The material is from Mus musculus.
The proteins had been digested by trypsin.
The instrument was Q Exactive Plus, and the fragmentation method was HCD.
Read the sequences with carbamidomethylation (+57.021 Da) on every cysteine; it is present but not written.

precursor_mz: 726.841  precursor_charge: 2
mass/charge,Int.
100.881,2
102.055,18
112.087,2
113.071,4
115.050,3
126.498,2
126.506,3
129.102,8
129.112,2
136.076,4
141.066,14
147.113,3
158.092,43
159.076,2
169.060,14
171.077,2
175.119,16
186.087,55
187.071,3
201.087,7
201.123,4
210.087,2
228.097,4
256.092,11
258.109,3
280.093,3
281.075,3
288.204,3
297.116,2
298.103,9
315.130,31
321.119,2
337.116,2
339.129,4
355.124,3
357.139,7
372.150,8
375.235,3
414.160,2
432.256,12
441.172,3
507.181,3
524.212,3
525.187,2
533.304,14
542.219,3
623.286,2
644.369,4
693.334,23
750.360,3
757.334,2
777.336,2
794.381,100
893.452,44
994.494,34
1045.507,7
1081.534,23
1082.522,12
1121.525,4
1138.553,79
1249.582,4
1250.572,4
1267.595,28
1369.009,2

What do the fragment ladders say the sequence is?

In neutral form, the 2+ precursor at m/z 726.841 has a mass of 1451.667 Da.

y series read C-terminus first; origin at water plus a proton (19.018):
y1 175.119: +156.101 = R
y2 288.204: +113.085 = L/I
y3 375.235: +87.031 = S
y4 432.256: +57.021 = G
y5 533.304: +101.048 = T
y6 693.334: +160.030 = C(+57.02)
y7 794.381: +101.047 = T
y8 893.452: +99.071 = V
y9 994.494: +101.042 = T
y10 1081.534: +87.040 = S
y11 1138.553: +57.019 = G
y12 1267.595: +129.042 = E
Step from the last y ion to MH+: 185.08 = possibly A + N, or G + Q (order not shown)

The b-ion series, read from the N-terminus, with a start of 1.007 (one proton):
b2 186.087: +185.080 = possibly A + N, or G + Q (order not shown)
b3 315.130: +129.043 = E
b4 372.150: +57.020 = G

From these steps alone: [185.080 Da]EGSTVTCTGSLR. Any L could be I.

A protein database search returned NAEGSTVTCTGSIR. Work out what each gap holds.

185.080: NA, 185.080 by calculation
Total: 1451.667 Da calculated, 1451.667 Da from the precursor.

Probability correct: 99%
Fragment assignments:
| m/z | ion |
|---|---|
| 102.055 | imm. E |
| 112.087 | imm. R-NH3 |
| 129.112 | imm. R |
| 141.066 | int TG-H2O |
| 158.092 | a2 |
| 159.076 | int TG |
| 169.060 | b2-NH3 |
| 175.119 | y1 |
| 186.087 | b2 |
| 187.071 | int EG |
| 201.087 | int AE |
| 201.123 | int TV |
| 258.109 | int AEG |
| 288.204 | y2 |
| 297.116 | b3-H2O |
| 298.103 | b3-NH3 |
| 315.130 | b3 |
| 355.124 | b4-NH3 |
| 372.150 | b4 |
| 375.235 | y3 |
| 432.256 | y4 |
| 441.172 | b5-H2O |
| 533.304 | y5 |
| 542.219 | b6-H2O |
| 693.334 | y6 |
| 794.381 | y7 |
| 893.452 | y8 |
| 994.494 | y9 |
| 1081.534 | y10 |
| 1121.525 | y11-NH3 |
| 1138.553 | y11 |
| 1249.582 | y12-H2O |
| 1250.572 | y12-NH3 |
| 1267.595 | y12 |